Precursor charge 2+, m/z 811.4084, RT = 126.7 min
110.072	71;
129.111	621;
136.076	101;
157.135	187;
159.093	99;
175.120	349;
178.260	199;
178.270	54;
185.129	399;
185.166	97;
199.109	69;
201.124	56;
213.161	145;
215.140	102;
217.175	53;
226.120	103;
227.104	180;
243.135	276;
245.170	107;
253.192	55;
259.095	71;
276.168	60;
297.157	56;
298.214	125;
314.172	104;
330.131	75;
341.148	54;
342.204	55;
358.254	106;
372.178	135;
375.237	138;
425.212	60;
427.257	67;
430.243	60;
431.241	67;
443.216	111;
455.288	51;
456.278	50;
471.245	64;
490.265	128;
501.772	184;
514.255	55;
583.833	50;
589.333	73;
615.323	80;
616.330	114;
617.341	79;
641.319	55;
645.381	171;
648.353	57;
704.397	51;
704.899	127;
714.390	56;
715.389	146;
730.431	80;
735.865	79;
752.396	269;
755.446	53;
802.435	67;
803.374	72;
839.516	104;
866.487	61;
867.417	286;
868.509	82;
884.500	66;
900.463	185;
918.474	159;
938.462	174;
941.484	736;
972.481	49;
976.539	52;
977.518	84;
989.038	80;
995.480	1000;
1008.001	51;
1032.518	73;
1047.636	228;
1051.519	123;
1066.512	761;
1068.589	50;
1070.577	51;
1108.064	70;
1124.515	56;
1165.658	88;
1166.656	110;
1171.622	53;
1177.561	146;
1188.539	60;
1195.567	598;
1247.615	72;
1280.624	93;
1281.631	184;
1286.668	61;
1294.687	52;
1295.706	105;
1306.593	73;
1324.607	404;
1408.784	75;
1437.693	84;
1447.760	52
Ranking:
1. LALEEAGADYVDVTR | 99%
Mods: none; Formula: C70H112N18O26; Error: +1.7 ppm; Explained intensity: 43%; Bond coverage: 13 of 14; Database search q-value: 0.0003; Protein match: Glutathione S-transferase protein (gste, Q2K0J9); Taxon: Rhizobium etli
Peak assignments: y9 (995.480), y10 (1066.512), y11 (1195.567), y12 (1324.607), b2 (185.129), y1 (175.120), y7 (867.417), y6 (752.396), a2 (157.135), y8 (938.462), y11-H2O (1177.561), y3 (375.237), int(LEE) (372.178), y4 (490.265), b3 (298.214), int(ALEE) (443.216), int(ALE) (314.172), imm Y (136.076), y13 (1437.693), int(EEA) (330.131), y5 (589.333), y12-H2O (1306.593), b4 (427.257), y2 (276.168), y7-H2O^2 (425.212)

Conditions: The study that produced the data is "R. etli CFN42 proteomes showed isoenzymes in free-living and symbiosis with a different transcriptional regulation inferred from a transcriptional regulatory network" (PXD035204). The material is from Rhizobium etli CFN 42. Peptides were produced with trypsin as the protease. The peptide ions were fragmented by HCD; the mass spectrometer was LTQ.